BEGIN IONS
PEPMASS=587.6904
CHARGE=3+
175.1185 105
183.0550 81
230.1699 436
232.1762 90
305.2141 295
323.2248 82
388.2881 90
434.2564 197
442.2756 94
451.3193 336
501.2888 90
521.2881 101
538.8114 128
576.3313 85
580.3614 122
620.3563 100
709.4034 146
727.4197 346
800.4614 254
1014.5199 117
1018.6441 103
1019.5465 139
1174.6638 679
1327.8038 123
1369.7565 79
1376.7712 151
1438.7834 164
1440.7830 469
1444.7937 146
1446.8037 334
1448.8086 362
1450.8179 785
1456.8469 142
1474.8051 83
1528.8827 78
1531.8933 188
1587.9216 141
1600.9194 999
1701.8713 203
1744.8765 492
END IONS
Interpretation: [TMTpro]-ESVK[TMTpro]EEK[TMTpro], highly likely, 90%
Chemical formula: C59[13C]21H136N12[15N]6O24
Monoisotopic mass: 1760.0502 Da
Cleavages seen: 6 of 6
Precursor neutral mass: 1760.049 Da
Order taken from the database: none
Peak labels: y1 (451.32), y2 (580.36), y3 (709.40), y6 (1327.80), b1 (434.26), b2 (521.29), b3 (620.36), cleaved tag (305.21)

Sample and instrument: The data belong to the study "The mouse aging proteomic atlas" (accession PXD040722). The sample was obtained from Mus musculus. Conditions of this sample: strain: C57BL/6J; genotype: wild type; mixed in run: ages 6, 15, 24 and 30 months. Proteins were subjected to digestion with trypsin. The peptides were measured on Orbitrap Fusion Lumos.